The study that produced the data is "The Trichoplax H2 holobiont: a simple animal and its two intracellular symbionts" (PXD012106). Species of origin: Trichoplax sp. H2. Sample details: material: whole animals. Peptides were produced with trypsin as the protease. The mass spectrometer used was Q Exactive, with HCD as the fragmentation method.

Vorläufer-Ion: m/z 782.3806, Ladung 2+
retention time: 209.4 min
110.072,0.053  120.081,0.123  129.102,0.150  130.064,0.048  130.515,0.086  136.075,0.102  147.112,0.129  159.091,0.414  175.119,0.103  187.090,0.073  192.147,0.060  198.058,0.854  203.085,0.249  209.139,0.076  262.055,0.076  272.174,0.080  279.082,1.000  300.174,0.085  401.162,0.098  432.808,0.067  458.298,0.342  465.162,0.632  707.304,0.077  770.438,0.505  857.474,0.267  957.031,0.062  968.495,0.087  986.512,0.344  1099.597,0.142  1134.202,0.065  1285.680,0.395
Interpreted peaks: 147.112 [y(1)], 458.298 [y(4)], 770.438 [y(7)], 857.474 [y(8)], 986.512 [y(9)], 1099.597 [y(10)], 1285.680 [y(11)], 279.082 [b(2)], 465.162 [b(3)], 129.102 [y(1)-H2O], 968.495 [y(9)-H2O], 401.162 [b(3)-CH4SO], 159.091 [imm. W]
Top hit: MM(ox)WLESPTNPTLK (likely); else M(ox)MWLESPTNPTLK (unlikely)
The fragments leave the site open.
From protein: cystathionine gamma-lyase (TRIADDRAFT_36312, B3S3W7)
Location: 142-154